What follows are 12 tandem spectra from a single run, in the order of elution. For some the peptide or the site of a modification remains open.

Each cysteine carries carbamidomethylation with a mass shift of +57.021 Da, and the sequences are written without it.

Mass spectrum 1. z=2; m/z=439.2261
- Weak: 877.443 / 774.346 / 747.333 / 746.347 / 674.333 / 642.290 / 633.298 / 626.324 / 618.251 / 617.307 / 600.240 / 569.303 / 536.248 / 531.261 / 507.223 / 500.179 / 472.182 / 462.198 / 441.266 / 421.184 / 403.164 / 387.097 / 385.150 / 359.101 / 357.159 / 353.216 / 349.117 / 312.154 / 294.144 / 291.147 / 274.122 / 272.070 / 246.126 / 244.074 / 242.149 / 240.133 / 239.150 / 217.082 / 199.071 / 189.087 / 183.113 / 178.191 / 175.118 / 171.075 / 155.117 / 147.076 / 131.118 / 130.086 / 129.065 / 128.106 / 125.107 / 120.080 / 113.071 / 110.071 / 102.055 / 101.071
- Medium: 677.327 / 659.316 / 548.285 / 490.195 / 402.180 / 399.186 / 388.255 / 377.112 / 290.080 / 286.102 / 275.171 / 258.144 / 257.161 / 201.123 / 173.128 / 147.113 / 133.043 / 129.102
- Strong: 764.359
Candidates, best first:
* LSECLQK	99%
Calculated monoisotopic mass: 876.4375 Da
Backbone bonds with an ion: 6 of 6
Observed mass: 876.438 Da
Fragment ions: 764.359 = y6, 677.327 = y5, 377.112 = internal SEC, 548.285 = y4, 173.128 = a2, 258.144 = y2-NH3, 275.171 = y2, 388.255 = y3, 257.161 = y2-H2O, 129.102 = y1-H2O, 490.195 = b4, 201.123 = b2, 659.316 = y5-H2O, 147.113 = y1, 133.043 = C(cam) immonium, 402.180 = internal CLQ, 290.080 = internal EC, 274.122 = internal CL, 747.333 = y6-NH3, 246.126 = internal CL-CO, 130.086 = y1-NH3, 242.149 = internal LQ, 272.070 = internal EC-H2O, 403.164 = internal ECL, 746.347 = y6-H2O, 312.154 = b3-H2O, 217.082 = internal SE, 359.101 = internal SEC-H2O, 183.113 = b2-H2O, 531.261 = y4-NH3, 102.055 = E immonium, 199.071 = internal SE-H2O, 462.198 = a4, 189.087 = internal SE-CO, 101.071 = Q immonium, 472.182 = b4-H2O, 877.443 = precursor

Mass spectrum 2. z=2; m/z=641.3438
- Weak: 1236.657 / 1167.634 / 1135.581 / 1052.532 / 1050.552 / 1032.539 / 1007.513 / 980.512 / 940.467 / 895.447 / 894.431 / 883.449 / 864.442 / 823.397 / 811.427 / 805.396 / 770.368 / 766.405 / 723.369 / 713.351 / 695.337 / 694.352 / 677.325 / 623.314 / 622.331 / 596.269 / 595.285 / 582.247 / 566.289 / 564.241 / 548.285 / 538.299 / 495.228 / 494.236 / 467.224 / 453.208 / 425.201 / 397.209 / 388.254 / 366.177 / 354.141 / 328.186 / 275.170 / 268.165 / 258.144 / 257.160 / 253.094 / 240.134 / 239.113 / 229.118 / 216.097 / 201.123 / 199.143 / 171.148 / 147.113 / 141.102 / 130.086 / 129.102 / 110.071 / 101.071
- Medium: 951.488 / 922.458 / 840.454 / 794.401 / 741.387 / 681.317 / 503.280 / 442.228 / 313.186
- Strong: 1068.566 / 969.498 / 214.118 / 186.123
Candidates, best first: none found
Observed mass: 1280.673 Da

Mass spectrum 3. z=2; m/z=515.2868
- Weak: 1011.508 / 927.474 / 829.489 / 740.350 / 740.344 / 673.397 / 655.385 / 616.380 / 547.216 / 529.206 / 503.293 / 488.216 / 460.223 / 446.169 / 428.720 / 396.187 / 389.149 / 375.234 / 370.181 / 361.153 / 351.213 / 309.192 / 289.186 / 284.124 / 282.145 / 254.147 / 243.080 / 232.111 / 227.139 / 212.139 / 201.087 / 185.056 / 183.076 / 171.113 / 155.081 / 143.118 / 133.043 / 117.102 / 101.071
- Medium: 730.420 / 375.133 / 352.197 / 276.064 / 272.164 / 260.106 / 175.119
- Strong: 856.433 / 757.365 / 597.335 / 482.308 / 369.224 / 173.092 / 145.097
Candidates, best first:
* EAVGGLQTVR	95%
Calculated monoisotopic mass: 1028.5615 Da
Backbone bonds with an ion: 7 of 9
Observed mass: 1028.559 Da
Fragment ions: 173.092 = a2, 730.420 = y7, 175.119 = y1, 272.164 = a3, 829.489 = y8, 673.397 = y6, 201.087 = b2, 503.293 = y4, 101.071 = Q immonium, 375.234 = y3, 183.076 = b2-H2O, 616.380 = y5, 655.385 = y6-H2O, 282.145 = b3-H2O, 396.187 = b5-H2O

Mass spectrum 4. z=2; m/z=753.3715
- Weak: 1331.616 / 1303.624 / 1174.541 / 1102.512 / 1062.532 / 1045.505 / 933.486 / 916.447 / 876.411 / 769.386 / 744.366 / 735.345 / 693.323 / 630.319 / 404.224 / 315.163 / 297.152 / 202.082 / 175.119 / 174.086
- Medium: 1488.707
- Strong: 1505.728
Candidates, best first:
* NSLEEFRPEASAR	99%
Calculated monoisotopic mass: 1504.7270 Da
Backbone bonds with an ion: 7 of 12
Observed mass: 1504.728 Da
Fragment ions: 1505.728 = precursor, 630.319 = y6, 933.486 = y8, 175.119 = y1, 1062.532 = y9, 404.224 = y4, 1174.541 = y10-NH3, 1045.505 = y9-NH3, 744.366 = precursor-H2O²⁺, 1102.512 = b9, 202.082 = b2, 769.386 = y7-NH3, 1331.616 = b12, 315.163 = b3, 876.411 = b7, 1303.624 = a12, 174.086 = a2, 297.152 = b3-H2O

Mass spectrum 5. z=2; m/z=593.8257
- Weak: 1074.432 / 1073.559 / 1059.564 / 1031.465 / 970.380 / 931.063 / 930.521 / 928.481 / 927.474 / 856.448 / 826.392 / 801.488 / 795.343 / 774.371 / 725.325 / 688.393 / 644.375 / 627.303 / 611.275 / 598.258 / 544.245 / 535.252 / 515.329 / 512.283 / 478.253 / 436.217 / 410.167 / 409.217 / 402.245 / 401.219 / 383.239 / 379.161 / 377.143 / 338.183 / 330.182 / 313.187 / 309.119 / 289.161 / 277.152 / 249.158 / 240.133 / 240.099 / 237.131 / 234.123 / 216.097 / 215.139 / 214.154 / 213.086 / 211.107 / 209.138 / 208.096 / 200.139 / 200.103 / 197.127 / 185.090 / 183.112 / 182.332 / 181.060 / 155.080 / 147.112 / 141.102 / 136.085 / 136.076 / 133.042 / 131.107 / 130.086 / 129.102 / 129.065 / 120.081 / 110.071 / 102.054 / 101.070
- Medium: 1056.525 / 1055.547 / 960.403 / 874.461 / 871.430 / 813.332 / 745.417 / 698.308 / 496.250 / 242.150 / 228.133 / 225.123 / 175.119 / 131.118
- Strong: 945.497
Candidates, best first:
* LQAETELINR	99%
Calculated monoisotopic mass: 1185.6354 Da
Backbone bonds with an ion: 9 of 9
Observed mass: 1185.637 Da
Fragment ions: 945.497 = y8, 242.150 = b2, 745.417 = y6, 874.461 = y7, 1055.547 = y9-H2O, 1056.525 = y9-NH3, 225.123 = b2-NH3, 228.133 = internal IN, 175.119 = y1, 644.375 = y5, 515.329 = y4, 313.187 = b3, 289.161 = y2, 402.245 = y3, 200.139 = internal IN-CO, 856.448 = y7-H2O, 101.070 = Q immonium, 1073.559 = y9, 102.054 = E immonium, 214.154 = a2, 200.103 = internal QA

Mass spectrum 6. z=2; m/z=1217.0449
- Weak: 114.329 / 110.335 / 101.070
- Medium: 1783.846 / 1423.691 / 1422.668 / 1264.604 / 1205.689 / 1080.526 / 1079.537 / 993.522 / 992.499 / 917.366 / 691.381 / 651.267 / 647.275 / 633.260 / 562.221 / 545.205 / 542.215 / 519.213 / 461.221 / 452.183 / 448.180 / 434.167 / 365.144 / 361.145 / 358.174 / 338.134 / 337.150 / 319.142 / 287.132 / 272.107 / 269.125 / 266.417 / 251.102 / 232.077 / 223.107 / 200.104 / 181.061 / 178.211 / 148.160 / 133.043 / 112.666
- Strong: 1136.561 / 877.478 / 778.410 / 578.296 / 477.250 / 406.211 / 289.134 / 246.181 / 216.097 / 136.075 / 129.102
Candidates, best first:
* IFRDGEMWSSVNCTICACVK	60%
* another sequence or form	40%
Observed mass: 2432.075 Da
Fragment ions: 406.211 = y3, 246.181 = y2, 477.250 = y4, 129.102 = y1-H2O, 1422.668 = b12, 133.043 = C(cam) immonium

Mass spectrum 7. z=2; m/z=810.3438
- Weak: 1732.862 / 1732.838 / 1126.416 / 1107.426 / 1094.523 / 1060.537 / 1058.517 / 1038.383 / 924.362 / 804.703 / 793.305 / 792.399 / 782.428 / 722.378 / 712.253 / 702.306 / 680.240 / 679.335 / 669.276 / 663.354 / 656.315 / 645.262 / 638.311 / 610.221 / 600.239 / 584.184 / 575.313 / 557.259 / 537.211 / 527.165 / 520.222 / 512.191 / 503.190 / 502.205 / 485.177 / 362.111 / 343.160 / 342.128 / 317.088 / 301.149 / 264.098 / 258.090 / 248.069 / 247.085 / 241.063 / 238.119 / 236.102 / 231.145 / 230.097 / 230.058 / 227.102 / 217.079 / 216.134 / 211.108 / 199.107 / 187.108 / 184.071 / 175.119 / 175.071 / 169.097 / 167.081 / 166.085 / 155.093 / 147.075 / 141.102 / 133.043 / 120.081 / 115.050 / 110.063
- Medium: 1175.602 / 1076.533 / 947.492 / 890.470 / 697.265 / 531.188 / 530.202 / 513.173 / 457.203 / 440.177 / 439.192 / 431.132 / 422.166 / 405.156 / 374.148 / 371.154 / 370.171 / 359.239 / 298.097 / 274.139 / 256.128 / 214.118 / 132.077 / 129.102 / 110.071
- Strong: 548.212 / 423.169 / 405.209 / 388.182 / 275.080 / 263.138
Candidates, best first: unassigned
Observed mass: 1618.673 Da

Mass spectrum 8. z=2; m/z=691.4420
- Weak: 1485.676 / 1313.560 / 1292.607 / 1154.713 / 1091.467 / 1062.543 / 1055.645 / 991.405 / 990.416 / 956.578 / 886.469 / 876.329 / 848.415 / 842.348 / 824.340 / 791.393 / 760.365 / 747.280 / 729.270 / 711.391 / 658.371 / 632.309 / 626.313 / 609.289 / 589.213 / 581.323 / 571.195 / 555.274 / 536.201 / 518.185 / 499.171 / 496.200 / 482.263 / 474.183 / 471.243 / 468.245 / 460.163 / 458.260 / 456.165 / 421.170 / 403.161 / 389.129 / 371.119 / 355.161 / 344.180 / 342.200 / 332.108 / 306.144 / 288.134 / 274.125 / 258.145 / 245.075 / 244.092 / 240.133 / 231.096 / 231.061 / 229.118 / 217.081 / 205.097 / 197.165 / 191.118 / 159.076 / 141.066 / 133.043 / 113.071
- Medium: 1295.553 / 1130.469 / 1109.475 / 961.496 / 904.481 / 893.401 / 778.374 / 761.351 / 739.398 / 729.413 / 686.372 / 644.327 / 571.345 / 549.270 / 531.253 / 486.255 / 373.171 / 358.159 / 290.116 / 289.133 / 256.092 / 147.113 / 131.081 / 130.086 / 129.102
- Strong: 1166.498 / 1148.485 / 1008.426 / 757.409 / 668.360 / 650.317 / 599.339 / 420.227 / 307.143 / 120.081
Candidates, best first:
* KVVVEQLNLLVK	90%
Calculated monoisotopic mass: 1380.8704 Da
Backbone bonds with an ion: 4 of 11
Observed mass: 1380.869 Da
Fragment ions: 129.102 = y1-H2O, 147.113 = y1, 130.086 = y1-NH3, 1154.713 = y10, 1055.645 = y9, 956.578 = y8

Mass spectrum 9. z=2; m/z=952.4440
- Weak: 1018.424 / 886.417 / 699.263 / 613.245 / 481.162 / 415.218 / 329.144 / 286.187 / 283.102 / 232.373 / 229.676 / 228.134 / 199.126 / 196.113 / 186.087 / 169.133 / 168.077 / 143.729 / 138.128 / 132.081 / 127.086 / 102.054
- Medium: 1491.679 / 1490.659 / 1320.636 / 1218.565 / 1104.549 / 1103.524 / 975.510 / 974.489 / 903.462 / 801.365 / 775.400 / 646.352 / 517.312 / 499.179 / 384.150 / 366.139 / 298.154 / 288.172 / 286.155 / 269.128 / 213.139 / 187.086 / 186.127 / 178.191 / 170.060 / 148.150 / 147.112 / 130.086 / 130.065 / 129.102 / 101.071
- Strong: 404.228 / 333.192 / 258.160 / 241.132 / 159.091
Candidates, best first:
* WVQGNTDEAQEELAWK	99%
Calculated monoisotopic mass: 1902.8748 Da
Backbone bonds with an ion: 12 of 15
Observed mass: 1902.873 Da
Fragment ions: 258.160 = a2, 159.091 = W immonium, 333.192 = y2, 404.228 = y3, 286.155 = b2, 517.312 = y4, 147.112 = y1, 775.400 = y6, 974.489 = y8, 1218.565 = y10, 646.352 = y5, 101.071 = Q immonium, 903.462 = y7, 1103.524 = y9, 130.086 = y1-NH3, 801.365 = b7, 129.102 = y1-H2O, 1490.659 = y13, 186.087 = internal QG, 886.417 = y7-NH3, 228.134 = internal VQ, 329.144 = internal EAQ, 102.054 = E immonium

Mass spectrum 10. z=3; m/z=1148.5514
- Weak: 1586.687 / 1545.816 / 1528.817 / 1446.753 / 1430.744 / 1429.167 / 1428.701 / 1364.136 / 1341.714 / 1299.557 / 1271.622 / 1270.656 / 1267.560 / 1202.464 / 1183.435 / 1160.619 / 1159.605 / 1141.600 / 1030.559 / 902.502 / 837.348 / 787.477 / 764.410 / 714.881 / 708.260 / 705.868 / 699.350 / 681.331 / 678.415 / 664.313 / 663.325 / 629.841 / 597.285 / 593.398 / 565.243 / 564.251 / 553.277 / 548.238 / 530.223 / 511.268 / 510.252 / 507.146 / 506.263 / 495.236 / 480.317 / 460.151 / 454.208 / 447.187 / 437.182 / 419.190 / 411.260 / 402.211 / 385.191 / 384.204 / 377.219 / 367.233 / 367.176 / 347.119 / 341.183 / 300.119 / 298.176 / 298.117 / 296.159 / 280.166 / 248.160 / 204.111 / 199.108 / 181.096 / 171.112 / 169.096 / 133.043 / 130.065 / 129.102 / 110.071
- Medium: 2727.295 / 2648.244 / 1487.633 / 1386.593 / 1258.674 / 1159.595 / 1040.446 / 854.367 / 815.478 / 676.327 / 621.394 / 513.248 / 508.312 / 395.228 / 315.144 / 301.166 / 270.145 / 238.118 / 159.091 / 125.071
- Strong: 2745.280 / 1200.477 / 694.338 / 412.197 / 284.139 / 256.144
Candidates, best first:
* VSTPWQPPTVLLGHSQEVTSVCWCPSDFTK	90%
Calculated monoisotopic mass: 3442.6326 Da
Backbone bonds with an ion: 13 of 29
Observed mass: 3442.632 Da
Fragment ions: 2745.280 = y24, 694.338 = y6, 412.197 = internal PWQ, 284.139 = internal PW, 256.144 = internal PW-CO, 1200.477 = y9, 854.367 = y7, 395.228 = y3, 508.312 = internal PPTVL, 1040.446 = y8, 2727.295 = y24-H2O, 2648.244 = y23, 159.091 = W immonium, 1487.633 = y12, 315.144 = internal WQ, 621.394 = internal PPTVLL, 676.327 = y6-H2O, 270.145 = b3-H2O, 447.187 = internal PSDF, 300.119 = internal PSD, 510.252 = y4, 597.285 = y5, 199.108 = internal TP, 1586.687 = y13, 181.096 = internal TP-H2O, 296.159 = internal PPT, 460.151 = internal CPSD, 1299.557 = y10, 681.331 = b6-H2O, 837.348 = y7-NH3, 248.160 = y2, 347.119 = internal CW, 169.096 = b2-H2O, 507.146 = internal CWC, 171.112 = internal LG, 1364.136 = y24-H2O²⁺, 110.071 = H immonium, 298.176 = internal PTV, 411.260 = internal PTVL, 280.166 = internal PTV-H2O, 553.277 = b5-H2O, 377.219 = y3-H2O, 699.350 = b6, 133.043 = C(cam) immonium, 129.102 = y1-H2O

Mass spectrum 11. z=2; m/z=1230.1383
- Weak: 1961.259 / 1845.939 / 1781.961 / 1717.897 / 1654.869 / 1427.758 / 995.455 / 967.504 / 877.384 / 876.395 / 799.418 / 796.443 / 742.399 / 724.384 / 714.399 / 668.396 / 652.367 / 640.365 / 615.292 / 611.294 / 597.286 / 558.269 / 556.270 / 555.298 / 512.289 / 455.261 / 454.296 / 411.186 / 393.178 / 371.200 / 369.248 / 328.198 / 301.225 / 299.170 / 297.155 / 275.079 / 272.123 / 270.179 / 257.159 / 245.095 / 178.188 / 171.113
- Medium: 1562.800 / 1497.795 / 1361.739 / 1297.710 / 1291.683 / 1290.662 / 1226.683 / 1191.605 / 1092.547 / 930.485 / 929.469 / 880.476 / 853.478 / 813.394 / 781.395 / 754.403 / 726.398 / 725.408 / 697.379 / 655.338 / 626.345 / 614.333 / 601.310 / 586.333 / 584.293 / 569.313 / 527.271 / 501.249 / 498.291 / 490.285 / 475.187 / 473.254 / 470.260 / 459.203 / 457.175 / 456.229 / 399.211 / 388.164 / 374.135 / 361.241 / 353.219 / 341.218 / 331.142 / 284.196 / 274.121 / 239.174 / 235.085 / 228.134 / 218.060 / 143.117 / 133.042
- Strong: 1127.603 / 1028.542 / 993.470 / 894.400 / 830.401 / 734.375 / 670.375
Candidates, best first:
* GLLCGLGAGVAEAVVVVCPM[Oxidation]ETIK	98%
Calculated monoisotopic mass: 2458.2634 Da
Backbone bonds with an ion: 16 of 23
Observed mass: 2458.262 Da
Fragment ions: 734.375 = y6, 670.375 = y6-CH4SO, 830.401 = y7-CH4SO, 894.400 = y7, 993.470 = y8, 1028.542 = y9-CH4SO, 1092.547 = y9, 1191.605 = y10, 929.469 = y8-CH4SO, 331.142 = internal LCG, 1497.795 = y14-CH4SO, 388.164 = internal CGLG, 473.254 = y4-NH3, 374.135 = internal PM[Oxidation]E, 501.249 = b5, 1226.683 = y11-CH4SO, 456.229 = internal VVCP, 284.196 = b3, 1297.710 = y12-CH4SO, 1361.739 = y12, 880.476 = b10-H2O, 490.285 = y4, 586.333 = a6, 228.134 = internal GLG, 475.187 = internal PM[Oxidation]ET, 143.117 = a2, 361.241 = y3, 133.042 = C(cam) immonium, 614.333 = b6, 781.395 = y14²⁺, 1290.662 = y11, 270.179 = internal AVV, 876.395 = y7-H2O, 877.384 = y7-NH3, 742.399 = b8, 369.248 = internal AVVV, 799.418 = b9, 714.399 = a8, 299.170 = internal GLGA, 272.123 = internal AEA, 1845.939 = y18, 171.113 = b2, 724.384 = b8-H2O, 1717.897 = y16

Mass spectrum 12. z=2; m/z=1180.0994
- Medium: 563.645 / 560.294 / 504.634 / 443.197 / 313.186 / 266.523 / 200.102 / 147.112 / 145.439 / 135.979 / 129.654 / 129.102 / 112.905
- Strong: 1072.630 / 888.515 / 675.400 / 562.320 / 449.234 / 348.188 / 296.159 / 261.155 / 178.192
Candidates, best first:
* QALM[Oxidation]DNGNNLEAALNVLLTSNK	90%
Calculated monoisotopic mass: 2358.1849 Da
Backbone bonds with an ion: 10 of 21
Observed mass: 2358.184 Da
Fragment ions: 449.234 = y4, 562.320 = y5, 675.400 = y6, 348.188 = y3, 1072.630 = y10, 296.159 = b3-NH3, 888.515 = y8, 261.155 = y2, 200.102 = b2, 443.197 = b4-NH3, 313.186 = b3, 129.102 = y1-H2O, 147.112 = y1

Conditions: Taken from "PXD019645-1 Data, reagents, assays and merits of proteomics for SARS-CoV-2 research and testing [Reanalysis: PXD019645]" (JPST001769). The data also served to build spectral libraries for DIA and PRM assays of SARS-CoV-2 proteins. Protease: trypsin. The instrument used was Orbitrap Fusion Lumos.